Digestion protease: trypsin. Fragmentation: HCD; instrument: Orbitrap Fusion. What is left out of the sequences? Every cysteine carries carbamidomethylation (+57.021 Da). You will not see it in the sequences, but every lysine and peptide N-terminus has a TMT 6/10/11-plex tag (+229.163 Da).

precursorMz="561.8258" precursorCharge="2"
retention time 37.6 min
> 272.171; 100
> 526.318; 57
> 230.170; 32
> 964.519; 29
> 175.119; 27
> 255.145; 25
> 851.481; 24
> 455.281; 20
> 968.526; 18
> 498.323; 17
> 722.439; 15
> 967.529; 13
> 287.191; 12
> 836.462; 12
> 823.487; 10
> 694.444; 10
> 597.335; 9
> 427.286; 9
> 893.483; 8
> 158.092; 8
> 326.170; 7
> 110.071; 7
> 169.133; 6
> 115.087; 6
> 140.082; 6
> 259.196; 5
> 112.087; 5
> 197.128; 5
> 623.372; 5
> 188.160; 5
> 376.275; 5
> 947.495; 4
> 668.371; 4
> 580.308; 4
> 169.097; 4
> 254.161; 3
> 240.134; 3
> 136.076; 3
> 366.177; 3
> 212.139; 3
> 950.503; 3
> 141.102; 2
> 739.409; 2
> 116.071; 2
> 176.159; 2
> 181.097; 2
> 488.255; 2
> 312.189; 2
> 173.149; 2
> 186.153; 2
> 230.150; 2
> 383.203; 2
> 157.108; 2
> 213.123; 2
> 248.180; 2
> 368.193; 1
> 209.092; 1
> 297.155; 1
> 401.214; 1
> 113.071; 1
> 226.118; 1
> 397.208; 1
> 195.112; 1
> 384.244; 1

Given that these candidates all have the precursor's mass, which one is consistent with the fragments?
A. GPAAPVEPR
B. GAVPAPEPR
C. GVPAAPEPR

A fits best. b and y ions matched: 14 for A, 7 for B and 7 for C.

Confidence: almost certain
What each peak is: 112.087 R-NH3 immonium, 141.102 int. PA-CO, 157.108 y1-H2O, 158.092 y1-NH3, 169.097 int. PA, 169.133 int. PV-CO, 175.119 y1, 197.128 int. PV, 230.170 intact tag, 240.134 int. PAA, 254.161 y2-H2O, 255.145 y2-NH3, 259.196 a1, 272.171 y2, 287.191 b1, 326.170 int. PVE, 383.203 y3-H2O, 384.244 b2, 397.208 int. APVE, 401.214 y3, 427.286 a3, 455.281 b3, 498.323 a4, 526.318 b4, 580.308 y5-NH3, 597.335 y5, 623.372 b5, 668.371 y6, 694.444 a6, 722.439 b6, 739.409 y7, 823.487 a7, 836.462 y8, 851.481 b7